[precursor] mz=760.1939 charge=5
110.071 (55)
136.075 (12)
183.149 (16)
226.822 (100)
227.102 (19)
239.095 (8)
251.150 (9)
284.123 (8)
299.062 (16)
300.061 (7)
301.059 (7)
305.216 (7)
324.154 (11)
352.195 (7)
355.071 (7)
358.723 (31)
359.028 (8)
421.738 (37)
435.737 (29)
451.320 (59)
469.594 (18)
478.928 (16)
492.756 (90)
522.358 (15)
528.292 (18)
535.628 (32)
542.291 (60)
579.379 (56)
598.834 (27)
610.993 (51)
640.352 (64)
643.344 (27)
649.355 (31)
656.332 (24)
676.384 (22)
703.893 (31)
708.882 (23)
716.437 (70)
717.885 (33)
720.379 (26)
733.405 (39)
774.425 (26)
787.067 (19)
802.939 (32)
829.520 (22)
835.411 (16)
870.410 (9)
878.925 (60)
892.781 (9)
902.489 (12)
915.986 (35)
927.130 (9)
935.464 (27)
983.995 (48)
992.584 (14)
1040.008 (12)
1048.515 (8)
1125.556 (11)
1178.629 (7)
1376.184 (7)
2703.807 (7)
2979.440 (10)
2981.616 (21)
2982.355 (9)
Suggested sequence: [TMTpro]-ELEGHNVLTHLGPEPLSDDFNGEYLHQK[TMTpro] (confident, 99%)
PTMs: a TMTpro tag on the N-terminus and a TMTpro tag on K28
Mass error: -0.6 ppm
Intensity explained: 77%
Bonds covered: 22 of 27
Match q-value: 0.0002
Precursor neutral mass: 3795.933 Da
Fragment annotation:
110.071 (55) [imm H]
136.075 (12) [imm Y]
183.149 (16) [?]
226.822 (100) [?]
227.102 (19) [internal PE]
239.095 (8) [?]
251.150 (9) [internal HL]
284.123 (8) [internal GPE]
299.062 (16) [?]
300.061 (7) [?]
301.059 (7) [?]
305.216 (7) [whole tag]
324.154 (11) [internal PEP]
352.195 (7) [internal LTH]
355.071 (7) [?]
358.723 (31) [y(3)(2+)]
359.028 (8) [?]
421.738 (37) [?]
435.737 (29) [b(5)(2+)]
451.320 (59) [y(1)]
469.594 (18) [?]
478.928 (16) [b(10)(3+)]
492.756 (90) [b(6)(2+)]
522.358 (15) [?]
528.292 (18) [?]
535.628 (32) [b(12)(3+)]
542.291 (60) [b(7)(2+)]
579.379 (56) [y(2)]
598.834 (27) [b(8)(2+)]
610.993 (51) [b(14)(3+)]
640.352 (64) [b(9)-18(2+)]
643.344 (27) [b(15)(3+)]
649.355 (31) [b(9)(2+)]
656.332 (24) [y(14)(3+)]
676.384 (22) [b(3)]
703.893 (31) [?]
708.882 (23) [b(10)-18(2+)]
716.437 (70) [y(3)]
717.885 (33) [b(10)(2+)]
720.379 (26) [y(9)(2+)]
733.405 (39) [b(4)]
774.425 (26) [b(11)(2+)]
787.067 (19) [?]
802.939 (32) [b(12)(2+)]
829.520 (22) [y(4)]
835.411 (16) [y(11)(2+)]
870.410 (9) [y(12)-17(2+)]
878.925 (60) [y(12)(2+)]
892.781 (9) [b(22)(3+)]
902.489 (12) [?]
915.986 (35) [b(14)(2+)]
927.130 (9) [?]
935.464 (27) [y(13)(2+)]
983.995 (48) [y(14)(2+)]
992.584 (14) [y(5)]
1040.008 (12) [y(15)-17(2+)]
1048.515 (8) [y(15)(2+)]
1125.556 (11) [y(17)(2+)]
1178.629 (7) [?]
1376.184 (7) [?]
2703.807 (7) [?]
2979.440 (10) [?]
2981.616 (21) [?]
2982.355 (9) [?]

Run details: Protein digestion was performed with trypsin. The instrument used was Orbitrap Fusion Lumos.